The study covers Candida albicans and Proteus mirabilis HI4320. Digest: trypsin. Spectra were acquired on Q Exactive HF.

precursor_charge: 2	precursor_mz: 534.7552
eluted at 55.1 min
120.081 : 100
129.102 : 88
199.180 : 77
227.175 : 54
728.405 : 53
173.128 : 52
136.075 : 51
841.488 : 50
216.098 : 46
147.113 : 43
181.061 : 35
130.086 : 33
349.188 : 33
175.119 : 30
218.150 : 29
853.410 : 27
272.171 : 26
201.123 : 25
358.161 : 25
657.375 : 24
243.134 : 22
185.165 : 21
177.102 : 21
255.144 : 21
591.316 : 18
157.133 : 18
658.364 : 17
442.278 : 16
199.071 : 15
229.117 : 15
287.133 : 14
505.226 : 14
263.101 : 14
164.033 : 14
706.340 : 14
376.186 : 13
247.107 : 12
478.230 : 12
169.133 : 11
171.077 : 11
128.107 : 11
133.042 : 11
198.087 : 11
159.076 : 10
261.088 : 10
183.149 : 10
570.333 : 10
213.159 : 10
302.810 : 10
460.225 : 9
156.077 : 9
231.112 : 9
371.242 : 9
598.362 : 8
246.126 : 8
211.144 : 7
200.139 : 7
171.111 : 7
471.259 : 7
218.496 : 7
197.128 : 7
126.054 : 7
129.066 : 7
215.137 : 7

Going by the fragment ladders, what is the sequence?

A neutral mass of 1067.496 Da follows from the precursor at m/z 534.7552 with charge 2+.

y series, read from the C-terminus, beginning at water plus a proton (19.018):
y1 147.113: +128.095 = K
y2 218.150: +71.037 = A
y3 349.188: +131.038 = M
y4 478.230: +129.042 = E
y5 591.316: +113.086 = L/I
y6 706.340: +115.024 = D
y7 853.410: +147.070 = F
Taking the last y ion from MH+ leaves 215.09 = possibly N + T, or Q + S (order not shown)

Result: <gap 215.09>FDLEMAK, incomplete where a mass is shown. Each L may be isoleucine.

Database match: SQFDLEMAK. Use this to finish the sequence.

215.09 Da is SQ, whose residues add up to 215.091.
Calculated mass 1067.496 Da; observed 1067.496 Da.

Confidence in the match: very strong
Interpreted peaks: y1 at 147.113, y2 at 218.150, y3 at 349.188, y4 at 478.230, y5 at 591.316, y6 at 706.340, y7 at 853.410, b2 at 216.098, y1-H2O at 129.102, y1-NH3 at 130.086, y2-H2O at 200.139, y2-NH3 at 201.123, y4-H2O at 460.225, b2-H2O at 198.087, b2-NH3 at 199.071, int. DLE at 358.161, int. FDL at 376.186, int. FDLE at 505.226, immonium F at 120.081
Apparently also in the isolation window: LLIASQAVPR, 2+, precursor 534.33. Ions: y1 at 175.119, b2 at 227.175, y2 at 272.171, y3 at 371.242, y4 at 442.278, y5 at 570.333, y7 at 728.405, y8 at 841.488